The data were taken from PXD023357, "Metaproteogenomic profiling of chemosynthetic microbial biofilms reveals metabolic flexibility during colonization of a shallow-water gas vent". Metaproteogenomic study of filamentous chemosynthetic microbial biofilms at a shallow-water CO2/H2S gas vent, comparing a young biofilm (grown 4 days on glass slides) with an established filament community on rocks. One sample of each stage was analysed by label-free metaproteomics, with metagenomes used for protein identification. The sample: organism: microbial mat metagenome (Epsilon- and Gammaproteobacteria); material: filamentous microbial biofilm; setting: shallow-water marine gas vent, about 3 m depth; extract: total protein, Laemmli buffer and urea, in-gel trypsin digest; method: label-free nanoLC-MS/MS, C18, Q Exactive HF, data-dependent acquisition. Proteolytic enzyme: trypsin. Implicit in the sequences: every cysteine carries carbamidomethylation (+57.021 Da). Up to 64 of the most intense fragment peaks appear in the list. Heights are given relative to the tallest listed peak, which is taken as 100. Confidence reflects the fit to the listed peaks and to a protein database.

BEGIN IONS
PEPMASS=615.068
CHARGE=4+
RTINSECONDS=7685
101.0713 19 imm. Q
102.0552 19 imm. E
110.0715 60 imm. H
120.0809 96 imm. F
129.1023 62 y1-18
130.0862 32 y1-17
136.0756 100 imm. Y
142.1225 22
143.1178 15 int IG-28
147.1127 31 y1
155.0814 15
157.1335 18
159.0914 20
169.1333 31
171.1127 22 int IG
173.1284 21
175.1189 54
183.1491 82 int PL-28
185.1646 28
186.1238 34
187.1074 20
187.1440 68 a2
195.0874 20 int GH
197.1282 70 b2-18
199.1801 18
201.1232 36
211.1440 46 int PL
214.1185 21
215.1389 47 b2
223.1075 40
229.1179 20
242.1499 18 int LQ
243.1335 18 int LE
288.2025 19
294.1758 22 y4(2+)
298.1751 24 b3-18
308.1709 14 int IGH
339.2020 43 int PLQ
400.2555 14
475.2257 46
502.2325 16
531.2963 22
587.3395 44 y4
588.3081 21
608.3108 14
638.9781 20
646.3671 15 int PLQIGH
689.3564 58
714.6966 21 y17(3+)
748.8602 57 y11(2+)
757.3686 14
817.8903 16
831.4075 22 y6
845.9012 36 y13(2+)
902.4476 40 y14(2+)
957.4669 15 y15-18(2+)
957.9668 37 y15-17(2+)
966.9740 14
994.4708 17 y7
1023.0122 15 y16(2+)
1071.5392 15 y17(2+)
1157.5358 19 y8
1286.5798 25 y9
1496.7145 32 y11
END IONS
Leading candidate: ITTPLQIGHPLEYYEDHFRK (prob. 0.99)
Calculated mass: 2456.2488 Da
Share of listed intensity explained: 66%
Backbone bonds with an ion: 12 of 19
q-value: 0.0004
Precursor neutral mass: 2456.243 Da
Order not fixed by the main ion series: I1-T2, L5-Q6, G8-H9, P10-L11, E15-D16, H17-R19